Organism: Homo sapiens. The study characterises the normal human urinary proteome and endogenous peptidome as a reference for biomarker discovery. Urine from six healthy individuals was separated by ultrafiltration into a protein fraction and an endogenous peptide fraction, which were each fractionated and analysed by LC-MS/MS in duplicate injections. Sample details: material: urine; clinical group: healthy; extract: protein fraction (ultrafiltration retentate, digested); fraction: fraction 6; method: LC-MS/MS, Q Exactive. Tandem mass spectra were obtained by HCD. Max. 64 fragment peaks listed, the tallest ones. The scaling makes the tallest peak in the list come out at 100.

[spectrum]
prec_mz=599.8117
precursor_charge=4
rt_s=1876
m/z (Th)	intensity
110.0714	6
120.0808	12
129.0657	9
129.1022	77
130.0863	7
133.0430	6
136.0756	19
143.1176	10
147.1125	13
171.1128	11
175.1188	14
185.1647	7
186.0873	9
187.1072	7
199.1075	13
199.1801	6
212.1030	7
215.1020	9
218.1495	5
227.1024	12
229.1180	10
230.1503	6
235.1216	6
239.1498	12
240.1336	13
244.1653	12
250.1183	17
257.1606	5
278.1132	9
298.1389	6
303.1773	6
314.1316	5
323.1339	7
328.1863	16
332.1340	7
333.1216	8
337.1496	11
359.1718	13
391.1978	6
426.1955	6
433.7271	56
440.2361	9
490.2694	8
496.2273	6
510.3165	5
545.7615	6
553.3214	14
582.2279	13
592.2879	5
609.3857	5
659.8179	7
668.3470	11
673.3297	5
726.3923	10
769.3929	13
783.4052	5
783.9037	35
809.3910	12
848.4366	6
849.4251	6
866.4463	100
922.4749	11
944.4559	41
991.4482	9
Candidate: AGGM[Oxidation]ATTGKEAVLDVIPTDIHQR
Estimated confidence: 99%
PTMs: oxidation on M4 | Elemental formula: C101H170N30O35S | Backbone bonds with an ion: 14 of 22 | Measured neutral mass: 2395.218 Da | Order not fixed by the main ion series: A1-G2, A5-A11, L13-D14
What each peak is:
110.07	Imm-H
129.07	b2
175.12	y1
186.09	b3
303.18	y2
314.13	int. PTD
328.19	int. VLD
333.12	b4
433.73	y7++
440.24	y3
490.27	y8++
496.23	b11++
545.76	b12++
553.32	y4
659.82	b14++
668.35	y5
769.39	y6
848.44	y7-H2O
849.43	y7-NH3
866.45	y7
991.45	b11